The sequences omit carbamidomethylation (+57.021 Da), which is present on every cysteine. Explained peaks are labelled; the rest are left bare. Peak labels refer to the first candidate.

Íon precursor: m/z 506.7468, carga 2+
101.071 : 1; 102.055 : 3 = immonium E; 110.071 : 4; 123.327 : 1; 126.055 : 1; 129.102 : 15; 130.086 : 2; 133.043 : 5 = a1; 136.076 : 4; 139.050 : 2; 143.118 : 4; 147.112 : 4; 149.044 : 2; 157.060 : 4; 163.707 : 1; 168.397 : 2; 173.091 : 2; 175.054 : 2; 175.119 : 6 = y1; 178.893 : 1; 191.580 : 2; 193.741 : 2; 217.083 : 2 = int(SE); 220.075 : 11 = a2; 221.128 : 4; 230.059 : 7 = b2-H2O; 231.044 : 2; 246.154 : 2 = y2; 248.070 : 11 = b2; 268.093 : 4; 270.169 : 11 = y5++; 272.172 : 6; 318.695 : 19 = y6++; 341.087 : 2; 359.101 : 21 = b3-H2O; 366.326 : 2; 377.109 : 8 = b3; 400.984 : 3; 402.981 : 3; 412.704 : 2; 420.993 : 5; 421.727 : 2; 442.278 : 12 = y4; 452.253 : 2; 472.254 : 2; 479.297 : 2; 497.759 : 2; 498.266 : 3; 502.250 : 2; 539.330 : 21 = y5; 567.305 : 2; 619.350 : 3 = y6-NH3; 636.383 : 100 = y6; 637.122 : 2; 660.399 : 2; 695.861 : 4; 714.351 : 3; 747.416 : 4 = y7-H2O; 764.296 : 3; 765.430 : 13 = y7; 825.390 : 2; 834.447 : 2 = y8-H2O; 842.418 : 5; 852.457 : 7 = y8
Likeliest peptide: CSEPPPVAR
Estimated probability: 99%
Close rivals: nothing close
Elemental formula: C42H69N13O14S | Share of listed intensity explained: 68% | Bonds covered: 7 of 8 | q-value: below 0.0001 | Source protein: Insulin receptor substrate 4 (IRS4, O14654) | Position in protein: 1065-1073 | Protein's organism: Homo sapiens | Precursor neutral mass: 1011.479 Da

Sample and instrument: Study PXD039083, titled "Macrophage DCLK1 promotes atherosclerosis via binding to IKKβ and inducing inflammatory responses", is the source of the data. In terms of species, the sample is from Homo sapiens. Sample conditions: strain: HEK293T; material: cell lysate immunoprecipitate; genotype: Flag-DCLK1 overexpression; extract: co-immunoprecipitation. The protease used was trypsin. Instrument = Q Exactive Plus; fragmentation = HCD.